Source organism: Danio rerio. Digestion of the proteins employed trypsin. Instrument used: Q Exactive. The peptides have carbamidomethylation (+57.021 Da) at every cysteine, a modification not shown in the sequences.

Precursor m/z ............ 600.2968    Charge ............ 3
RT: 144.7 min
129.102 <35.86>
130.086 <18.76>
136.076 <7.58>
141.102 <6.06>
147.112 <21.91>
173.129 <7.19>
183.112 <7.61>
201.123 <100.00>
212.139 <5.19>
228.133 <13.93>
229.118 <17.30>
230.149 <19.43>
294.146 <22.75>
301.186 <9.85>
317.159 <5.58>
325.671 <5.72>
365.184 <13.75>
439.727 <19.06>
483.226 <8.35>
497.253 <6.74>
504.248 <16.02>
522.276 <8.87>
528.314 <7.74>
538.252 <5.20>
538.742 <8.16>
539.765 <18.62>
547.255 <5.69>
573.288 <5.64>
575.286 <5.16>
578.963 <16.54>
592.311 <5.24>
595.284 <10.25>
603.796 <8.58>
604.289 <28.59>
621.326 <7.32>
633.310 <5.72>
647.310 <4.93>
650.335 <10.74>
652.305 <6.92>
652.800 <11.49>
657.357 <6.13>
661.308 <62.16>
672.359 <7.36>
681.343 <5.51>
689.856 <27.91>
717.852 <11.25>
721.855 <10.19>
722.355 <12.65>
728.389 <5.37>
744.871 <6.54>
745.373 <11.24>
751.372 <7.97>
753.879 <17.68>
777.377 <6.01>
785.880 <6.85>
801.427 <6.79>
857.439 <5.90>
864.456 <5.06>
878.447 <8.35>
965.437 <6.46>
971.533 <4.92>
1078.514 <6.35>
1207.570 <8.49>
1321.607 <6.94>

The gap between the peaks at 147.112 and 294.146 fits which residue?
For a gap of 147.034, the match is methionine (M) with oxidation, with residue mass 147.035.

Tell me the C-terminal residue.
It is lysine (K).

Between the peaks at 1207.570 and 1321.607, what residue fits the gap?
A gap of 114.037 fits asparagine (N), residue mass 114.043.

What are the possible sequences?
DLQHRLDEAENLAM(ox)K
Match probability: 0.95

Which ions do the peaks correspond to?
147.112 (y1 +K) | 294.146 (y2 +M(ox)) | 365.184 (y3 +A) | 592.311 (y5 +NL) | 721.855 (y12(2+)) | 785.880 (y13(2+) +Q) | 229.118 (b2 +DL) | 650.335 (b5 +QHR) | 325.671 (b5(2+)) | 878.447 (b7 +LD) | 439.727 (b7(2+)) | 504.248 (b8(2+) +E) | 539.765 (b9(2+) +A) | 1207.570 (b10 +E) | 604.289 (b10(2+)) | 1321.607 (b11 +N) | 661.308 (b11(2+)) | 717.852 (b12(2+) +L) | 129.102 (y1-H2O) | 130.086 (y1-NH3) | 230.149 (y2-CH4SO) | 301.186 (y3-CH4SO) | 528.314 (y5-CH4SO) | 657.357 (y6-CH4SO) | 728.389 (y7-CH4SO) | 857.439 (y8-CH4SO) | 689.856 (y12-CH4SO(2+)) | 753.879 (y13-CH4SO(2+)) | 777.377 (y13-NH3(2+)) | 633.310 (b5-NH3) | 317.159 (b5-NH3(2+)) | 595.284 (b10-H2O(2+)) | 652.305 (b11-H2O(2+)) | 652.800 (b11-NH3(2+)) | 201.123 (a2) | 578.963 (p-CH4SO(3+)) | 228.133 (int(NL)) | 522.276 (int(HRLD)) | 722.355 (y12(2+)+i)

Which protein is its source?
Myosin heavy chain, fast skeletal muscle (zgc:66156, A0AB32TF38), residues 1795 to 1809; it is shared, with other genes numbering 9.

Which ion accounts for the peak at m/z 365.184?
m/z 365.184 corresponds to y3, i.e. the last 3 residues (AMK), charge 1+.